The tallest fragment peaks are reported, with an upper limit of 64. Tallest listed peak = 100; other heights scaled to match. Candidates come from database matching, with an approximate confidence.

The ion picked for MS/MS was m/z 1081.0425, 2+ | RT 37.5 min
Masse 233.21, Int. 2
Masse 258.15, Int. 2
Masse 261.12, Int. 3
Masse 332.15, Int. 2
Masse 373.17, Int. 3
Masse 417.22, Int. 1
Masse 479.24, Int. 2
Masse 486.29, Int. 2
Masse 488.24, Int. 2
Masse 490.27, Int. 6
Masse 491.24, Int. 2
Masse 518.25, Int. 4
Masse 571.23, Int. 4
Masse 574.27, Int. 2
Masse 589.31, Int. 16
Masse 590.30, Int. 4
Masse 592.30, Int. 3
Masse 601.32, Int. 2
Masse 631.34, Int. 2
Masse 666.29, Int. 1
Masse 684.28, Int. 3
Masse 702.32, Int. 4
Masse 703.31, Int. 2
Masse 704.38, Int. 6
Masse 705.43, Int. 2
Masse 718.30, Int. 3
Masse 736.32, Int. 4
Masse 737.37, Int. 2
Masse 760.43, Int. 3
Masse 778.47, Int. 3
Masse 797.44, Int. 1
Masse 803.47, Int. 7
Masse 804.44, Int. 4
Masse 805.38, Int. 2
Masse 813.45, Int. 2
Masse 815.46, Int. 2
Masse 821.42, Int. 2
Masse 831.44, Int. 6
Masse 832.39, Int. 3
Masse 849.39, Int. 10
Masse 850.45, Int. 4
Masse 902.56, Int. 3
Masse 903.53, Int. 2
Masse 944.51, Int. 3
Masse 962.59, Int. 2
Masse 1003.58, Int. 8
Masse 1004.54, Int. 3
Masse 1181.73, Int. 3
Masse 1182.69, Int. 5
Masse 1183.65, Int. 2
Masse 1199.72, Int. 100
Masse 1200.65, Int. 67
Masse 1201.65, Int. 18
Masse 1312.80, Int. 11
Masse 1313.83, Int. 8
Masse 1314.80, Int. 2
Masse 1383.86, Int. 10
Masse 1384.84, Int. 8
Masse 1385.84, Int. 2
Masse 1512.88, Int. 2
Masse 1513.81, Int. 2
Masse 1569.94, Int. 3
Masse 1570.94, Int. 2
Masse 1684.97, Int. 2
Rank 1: LFTDDGEAIPVTVVDVSNNR (99%)
Bond coverage: 11 of 19 | Measured neutral mass: 2160.070 Da | Order not fixed by the main ion series: L1-F2, T3-D5, G6-E7, P10-V11, S17-R20
Explained peaks: 490.27 (y4) | 589.31 (y5) | 704.38 (y6) | 803.47 (y7) | 902.56 (y8) | 1003.58 (y9) | 1199.72 (y11) | 1312.80 (y12) | 1383.86 (y13) | 1569.94 (y15) | 261.12 (b2) | 592.30 (b5) | 778.47 (b7) | 849.39 (b8) | 962.59 (b9) | 1181.73 (y11-H2O) | 1182.69 (y11-NH3) | 631.34 (b6-H2O) | 760.43 (b7-H2O) | 831.44 (b8-H2O) | 944.51 (b9-H2O) | 233.21 (a2) | 491.24 (y4 13C) | 590.30 (y5 13C) | 705.43 (y6 13C) | 804.44 (y7 13C) | 850.45 (b8 13C) | 903.53 (y8 13C) | 1004.54 (y9 13C) | 1183.65 (y11-NH3 13C) | 1200.65 (y11 13C) | 1313.83 (y12 13C) | 1384.84 (y13 13C) | 1570.94 (y15 13C)

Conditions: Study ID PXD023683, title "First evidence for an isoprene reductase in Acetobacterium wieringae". Sample details: organism: enrichment culture (Acetobacterium wieringae and Comamonas sp.); material: cells; medium: H2/bicarbonate minimal medium; treatment: no isoprene; time: 10 days. For digestion, trypsin was used. The peptide ions were fragmented by HCD; the mass spectrometer was Orbitrap Fusion Lumos. Fragment masses are of low resolution, good to about 0.5 m/z.